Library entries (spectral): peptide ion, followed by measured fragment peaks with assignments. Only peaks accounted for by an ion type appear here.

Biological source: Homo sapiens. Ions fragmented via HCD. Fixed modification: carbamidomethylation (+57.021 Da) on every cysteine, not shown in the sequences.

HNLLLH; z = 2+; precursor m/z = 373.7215
110.072(9999) <imm(H)>, 138.067(125) <y(1)-H2O>, 156.078(7392) <y(1)>, 200.141(514) <int NL-CO>, 224.116(176) <a(2)>
227.177(135) <int LL>, 228.136(809) <int NL>, 234.100(130) <b(2)-H2O>, 235.084(525) <b(2)-NH3>, 251.152(510) <y(2)-H2O>
252.111(2636) <b(2)>, 269.163(1317) <y(2)>, 337.201(115) <a(3)>, 341.221(1248) <int NLL>, 347.184(1568) <b(3)-H2O>
365.196(2108) <b(3)>, 382.248(295) <y(3)>, 450.285(543) <a(4)>, 454.303(128) <int NLLL>, 461.253(242) <b(4)-NH3>
478.281(2175) <b(4)>, 495.332(268) <y(4)>, 563.371(326) <a(5)>, 574.342(133) <b(5)-NH3>, 591.366(586) <b(5)>
609.377(484) <y(5)>
Assignment confidence: 0.95

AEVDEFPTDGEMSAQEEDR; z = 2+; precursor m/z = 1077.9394
173.091(221) <a(2)>, 175.118(516) <y(1)>, 201.087(1980) <b(2)>, 215.101(253) <int VD>, 245.076(1152) <int DE>
290.145(556) <y(2)>, 300.154(768) <b(3)>, 314.133(373) <int PTD>, 344.144(1023) <int EVD>, 392.144(1003) <int DEF>
397.170(401) <b(4)-H2O>, 415.181(755) <b(4)>, 419.186(539) <y(3)>, 491.214(385) <int VDEF>, 500.198(403) <int PTDGE>
526.216(546) <b(5)-H2O>, 544.224(1739) <b(5)>, 548.227(580) <y(4)>, 663.294(723) <a(6)>, 676.290(697) <y(5)>
691.293(1067) <b(6)>, 732.797(2289) <y(13)++>, 747.322(729) <y(6)>, 806.329(1274) <y(14)++>, 834.359(1610) <y(7)>
965.401(1346) <y(8)>, 1151.455(2031) <y(10)>, 1266.477(931) <y(11)>, 1367.537(549) <y(12)>, 1446.570(618) <y(13)-H2O>
1464.586(9999) <y(13)>, 1611.666(1158) <y(14)>
Assignment confidence: 0.99